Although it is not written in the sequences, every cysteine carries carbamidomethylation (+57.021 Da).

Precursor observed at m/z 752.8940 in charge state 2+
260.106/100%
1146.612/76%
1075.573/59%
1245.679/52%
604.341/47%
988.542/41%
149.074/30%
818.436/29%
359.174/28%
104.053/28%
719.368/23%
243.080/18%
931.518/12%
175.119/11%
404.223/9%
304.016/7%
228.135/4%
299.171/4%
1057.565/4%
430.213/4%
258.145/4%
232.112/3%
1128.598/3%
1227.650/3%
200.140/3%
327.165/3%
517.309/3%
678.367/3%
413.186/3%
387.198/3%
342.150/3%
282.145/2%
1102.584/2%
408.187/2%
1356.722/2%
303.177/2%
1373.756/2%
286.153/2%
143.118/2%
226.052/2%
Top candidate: MQVASGLVDSLTQR, 99%
Modified residues: none
Share of listed intensity explained: 91%
Protein: Hemolysin secretion protein (HCBAA847_2012, A0AAI8MNZ3)
Protein positions: 174-187
Precursor neutral mass: 1503.773 Da
Order taken from the database: M1-Q2
Annotation: [(104.05, "imm(M)"), (175.12, "y1"), (200.14, "internal QV-CO"), (228.14, "internal QV"), (232.11, "a2"), (243.08, "b2-NH3"), (258.15, "internal VAS"), (260.11, "b2"), (286.15, "y2-NH3"), (299.17, "internal QVA"), (303.18, "y2"), (342.15, "b3-NH3"), (359.17, "b3"), (387.20, "y3-NH3"), (404.22, "y3"), (413.19, "b4-NH3"), (430.21, "b4"), (517.31, "y4"), (604.34, "y5"), (678.37, "y13-H2O^2"), (719.37, "y6"), (818.44, "y7"), (931.52, "y8"), (988.54, "y9"), (1057.57, "y10-H2O"), (1075.57, "y10"), (1128.60, "y11-H2O"), (1146.61, "y11"), (1245.68, "y12"), (1356.72, "y13-NH3")]

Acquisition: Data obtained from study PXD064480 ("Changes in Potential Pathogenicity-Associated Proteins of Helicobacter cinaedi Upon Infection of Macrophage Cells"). The biological material was derived from Helicobacter cinaedi CCUG 18818 = ATCC BAA-847. Sample details: strain: ATCC BAA-847. Protein cleavage by trypsin. Note that the instrument was Q Exactive HF.